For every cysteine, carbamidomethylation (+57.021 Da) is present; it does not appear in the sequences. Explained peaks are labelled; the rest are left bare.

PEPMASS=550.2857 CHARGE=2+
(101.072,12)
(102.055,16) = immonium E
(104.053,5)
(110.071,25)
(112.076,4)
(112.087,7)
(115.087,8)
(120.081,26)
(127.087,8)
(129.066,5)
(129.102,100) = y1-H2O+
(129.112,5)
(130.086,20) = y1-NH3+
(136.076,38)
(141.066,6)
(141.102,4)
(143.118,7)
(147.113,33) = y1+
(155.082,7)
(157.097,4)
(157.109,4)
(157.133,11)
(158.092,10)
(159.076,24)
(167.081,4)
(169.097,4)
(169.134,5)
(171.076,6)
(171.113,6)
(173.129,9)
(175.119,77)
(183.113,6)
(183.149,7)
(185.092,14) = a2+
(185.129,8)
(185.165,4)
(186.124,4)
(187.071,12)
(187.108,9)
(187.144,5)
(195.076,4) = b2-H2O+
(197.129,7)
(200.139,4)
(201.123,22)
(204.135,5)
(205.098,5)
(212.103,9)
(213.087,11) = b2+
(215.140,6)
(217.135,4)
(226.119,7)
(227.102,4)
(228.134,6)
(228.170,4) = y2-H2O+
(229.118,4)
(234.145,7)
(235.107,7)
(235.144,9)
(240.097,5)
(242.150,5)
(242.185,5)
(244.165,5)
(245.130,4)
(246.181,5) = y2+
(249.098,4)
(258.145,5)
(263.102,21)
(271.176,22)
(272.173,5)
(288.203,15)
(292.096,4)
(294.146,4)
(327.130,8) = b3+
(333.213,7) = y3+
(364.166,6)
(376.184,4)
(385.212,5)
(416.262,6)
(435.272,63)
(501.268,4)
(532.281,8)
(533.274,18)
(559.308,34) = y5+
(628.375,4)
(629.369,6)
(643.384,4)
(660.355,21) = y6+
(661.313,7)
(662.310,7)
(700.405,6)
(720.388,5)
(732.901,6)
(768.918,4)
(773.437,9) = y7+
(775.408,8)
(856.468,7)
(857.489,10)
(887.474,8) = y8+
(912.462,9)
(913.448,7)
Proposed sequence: DPNLTPESVK (high, 99%)
Chemical formula: C47H78N12O18 | Share of listed intensity explained: 27% | Backbone bonds with an ion: 7 of 9 | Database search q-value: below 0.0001 | Protein's organism: Homo sapiens | Observed mass: 1098.557 Da

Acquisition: The sample material stems from Homo sapiens. Experimental condition: strain: VCaP; material: prostate cancer cell line. The proteins were cleaved with trypsin. Mass spectrometer Q Exactive Plus, fragmentation HCD.